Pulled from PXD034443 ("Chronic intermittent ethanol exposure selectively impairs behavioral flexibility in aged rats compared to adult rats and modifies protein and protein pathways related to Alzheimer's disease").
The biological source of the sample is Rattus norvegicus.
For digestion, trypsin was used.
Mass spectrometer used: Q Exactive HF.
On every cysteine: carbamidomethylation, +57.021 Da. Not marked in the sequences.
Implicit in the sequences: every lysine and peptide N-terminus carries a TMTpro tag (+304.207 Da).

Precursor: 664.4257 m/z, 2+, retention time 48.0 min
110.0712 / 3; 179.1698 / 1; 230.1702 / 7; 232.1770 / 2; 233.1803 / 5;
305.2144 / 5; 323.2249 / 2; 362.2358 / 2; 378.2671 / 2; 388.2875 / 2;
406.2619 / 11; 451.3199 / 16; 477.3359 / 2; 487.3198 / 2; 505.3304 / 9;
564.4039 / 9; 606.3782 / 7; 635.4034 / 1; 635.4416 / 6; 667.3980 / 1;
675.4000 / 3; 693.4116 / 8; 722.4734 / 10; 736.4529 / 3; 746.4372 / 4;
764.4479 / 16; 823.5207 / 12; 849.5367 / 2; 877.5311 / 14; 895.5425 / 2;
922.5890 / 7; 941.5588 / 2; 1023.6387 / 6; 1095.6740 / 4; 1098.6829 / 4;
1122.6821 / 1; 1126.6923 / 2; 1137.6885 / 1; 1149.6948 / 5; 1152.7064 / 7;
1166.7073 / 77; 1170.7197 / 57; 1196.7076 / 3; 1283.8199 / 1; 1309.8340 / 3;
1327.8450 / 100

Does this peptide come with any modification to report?
No, there is none to report.

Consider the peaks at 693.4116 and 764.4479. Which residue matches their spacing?
Gap: 71.0363 | Match: alanine (A) | Residue mass: 71.0371

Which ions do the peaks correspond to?
305.2144,tag ion
378.2671,a1
406.2619,b1
451.3199,y1
477.3359,a2
487.3198,b2-H2O
505.3304,b2
564.4039,y2
606.3782,b3
635.4416,y3
675.4000,b4-H2O
693.4116,b4
722.4734,y4
736.4529,a5
746.4372,b5-H2O
764.4479,b5
823.5207,y5
849.5367,a6
877.5311,b6
922.5890,y6
1327.8450,precursor

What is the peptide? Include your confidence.
1) TVTSALK | secure

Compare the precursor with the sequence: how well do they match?
The deviation from the calculated m/z of 664.4257 is 0.0 ppm.

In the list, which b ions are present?
b1, b2, b3, b4, b5 and b6.